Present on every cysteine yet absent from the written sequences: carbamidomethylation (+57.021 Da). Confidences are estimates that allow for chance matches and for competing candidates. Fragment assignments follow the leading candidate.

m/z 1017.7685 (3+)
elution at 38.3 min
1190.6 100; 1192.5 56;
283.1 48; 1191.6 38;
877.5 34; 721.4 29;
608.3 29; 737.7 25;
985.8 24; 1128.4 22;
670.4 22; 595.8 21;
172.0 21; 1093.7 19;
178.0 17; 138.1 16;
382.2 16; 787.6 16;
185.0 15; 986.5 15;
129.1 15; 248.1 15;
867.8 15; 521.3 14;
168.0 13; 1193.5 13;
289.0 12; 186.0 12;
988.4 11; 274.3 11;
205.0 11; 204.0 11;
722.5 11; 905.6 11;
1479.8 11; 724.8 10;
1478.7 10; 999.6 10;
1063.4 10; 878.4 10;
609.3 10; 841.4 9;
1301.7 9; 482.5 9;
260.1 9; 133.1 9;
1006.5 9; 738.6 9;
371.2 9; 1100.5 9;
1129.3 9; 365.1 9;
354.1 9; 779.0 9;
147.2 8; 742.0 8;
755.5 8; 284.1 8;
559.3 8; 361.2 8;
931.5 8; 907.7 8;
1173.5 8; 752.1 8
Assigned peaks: 147.2 [y1], 521.3 [y4], 608.3 [y5], 721.4 [y6], 877.5 [y8], 1006.5 [y9], 1093.7 [y10], 1190.6 [y11], 595.8 [y11++], 1478.7 [y13], 205.0 [b2], 1063.4 [b9], 1192.5 [b10], 737.7 [b13++], 787.6 [b14++], 931.5 [b16++], 129.1 [y1-H2O], 1173.5 [y11-NH3], 248.1 [a3 or y2], 361.2 [y3 or y6++], 609.3 [y5 M+1], 722.5 [y6 M+1], 878.4 [y8 M+1], 1191.6 [y11 M+1], 1193.5 [b10 M+1], 1479.8 [y13 M+1]
Top hit: GM[Oxidation]ACQDHSCEPGQVCQPSEGVLSCITK
Probability correct: 0.98
Modified residues: oxidation on M2 | Formula: C120H195N37O46S5 | Theoretical neutral mass: 3050.2660 Da | Bond coverage: 13 of 26 | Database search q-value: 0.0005 | Order not fixed by the main ion series: G1-M2, A3-C9, P11-Q13, C15-Q16, G20-V21, C24-T26

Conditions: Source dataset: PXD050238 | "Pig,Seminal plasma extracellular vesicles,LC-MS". The sample was prepared from Sus scrofa domesticus. Sample conditions: strain: Yorkshire; material: seminal plasma extracellular vesicles; extract: ultracentrifugation-isolated vesicles, urea lysis, FASP trypsin digest. Peptides were generated by digestion with trypsin. Mass spectrometer Orbitrap Fusion, fragmentation HCD. Fragment m/z values are accurate only to about 0.5.